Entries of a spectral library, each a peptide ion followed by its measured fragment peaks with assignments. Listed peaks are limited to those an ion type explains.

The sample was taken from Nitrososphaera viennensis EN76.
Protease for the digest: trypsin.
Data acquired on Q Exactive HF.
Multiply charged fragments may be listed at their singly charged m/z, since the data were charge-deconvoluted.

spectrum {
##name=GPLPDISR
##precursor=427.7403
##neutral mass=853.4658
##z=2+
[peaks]
'86.097','100' "imm(L/I)"
'587.313','54' "y5"
'155.081','47' "b2"
'127.087','19' "a2"
'294.161','13' "y5(2+)"
'70.066','12' "imm(P)"
'375.234','9' "y3"
'490.257','5' "y4"
'700.396','5' "y6"
'268.165','4' "b3"
'175.119','4' "y1"
'240.170','4' "a3"
}
Match probability: 99%

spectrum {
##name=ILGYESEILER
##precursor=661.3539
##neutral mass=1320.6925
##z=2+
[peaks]
'1095.530','100' "y9"
'199.180','41' "a2"
'875.445','22' "y7"
'746.403','22' "y6"
'227.175','15' "b2"
'175.119','13' "y1"
'136.076','10' "imm(Y)"
'287.134','10' "y2-17"
'1208.614','9' "y10"
'284.197','8' "b3"
'1038.510','5' "y8"
'659.369','4' "y5"
'417.244','4' "y3"
}
Match probability: 99%

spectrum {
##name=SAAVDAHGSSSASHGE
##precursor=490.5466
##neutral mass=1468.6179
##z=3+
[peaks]
'131.082','100' "a2"
'159.076','59' "b2"
'1311.556','51' "y14"
'110.072','49' "imm(H)"
'955.387','38' "y10"
'818.326','33' "y9"
'1141.450','28' "y12"
'1240.518','21' "y13"
'230.113','11' "b3"
'143.118','11' "AV-28 internal"
'342.141','10' "y3"
'286.140','9' "AVD internal"
'324.130','7' "y3-18"
'970.417','7' "b11"
'513.714','6' "y11(2+)"
'1293.546','6' "y14-18"
'952.411','6' "b11-18"
'171.113','5' "AV internal"
'225.098','4' "SH internal"
'209.103','4' "AH internal"
'800.317','4' "y9-18"
'143.081','4' "AA internal"
'115.087','4' "AA-28 internal"
'674.269','3' "y7"
'195.088','3' "HG internal"
'692.303','3' "y15(2+) M+1"
'761.306','3' "y8"
'562.222','3' "y12-18(2+)"
'587.245','3' "y6"
'205.082','2' "y2"
'691.795','2' "y15(2+)"
}
Match probability: 99%

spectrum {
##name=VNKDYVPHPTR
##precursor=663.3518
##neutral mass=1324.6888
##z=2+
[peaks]
'607.331','100' "y5"
'984.489','47' "y8"
'869.463','37' "y7"
'1112.584','31' "y9"
'1325.698','30' "prec"
'373.219','23' "y3"
'706.399','19' "y6"
'457.240','15' "b4"
'1226.626','14' "y10"
'620.302','10' "b5"
'719.373','9' "b6"
'243.145','7' "NK internal"
'214.119','6' "b2"
'175.119','5' "y1"
'440.213','5' "b4-17"
'244.129','5' "KD internal"
'510.278','4' "y4"
'691.376','3' "a6"
'342.213','3' "b3"
'197.092','3' "b2-17"
'325.187','3' "b3-17"
'953.479','3' "b8"
'358.172','3' "NKD internal"
'592.308','3' "a5"
'439.230','3' "b4-18"
'356.192','2' "y3-17"
'378.164','2' "DYV internal"
'603.274','2' "b5-17"
'186.124','2' "a2"
'605.304','2' "y10-17(2+)"
'702.346','2' "b6-17"
'967.459','2' "y8-17"
'590.309','2' "y5-17"
'235.119','2' "PH internal"
'548.283','1' "y9-17(2+)"
'925.482','1' "a8"
'407.192','1' "KDY internal"
'324.203','1' "b3-18"
'136.076','1' "imm(Y)"
}
Match probability: 99%

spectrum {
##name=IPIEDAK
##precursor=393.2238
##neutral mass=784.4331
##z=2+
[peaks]
'672.357','100' "y6"
'86.097','90' "imm(L/I)"
'218.150','38' "y2"
'455.214','36' "PIED internal"
'70.066','34' "imm(P)"
'183.149','22' "a2"
'575.304','21' "y5"
'129.102','17' "y1-18"
'211.144','16' "b2"
'462.220','16' "y4"
'84.081','11' "imm(K-17)"
'147.113','11' "y1"
'333.178','6' "y3"
'130.087','4' "y1-17"
'88.040','4' "imm(D)"
'340.187','3' "PIE internal"
'201.124','3' "y2-17"
'200.140','3' "y2-18"
'444.208','3' "y4-18"
'526.252','3' "PIEDA internal"
'568.297','3' "b5"
'101.108','2' "imm(K)"
'358.162','2' "IED internal"
'84.045','1' "imm(E-18)"
}
Match probability: 99%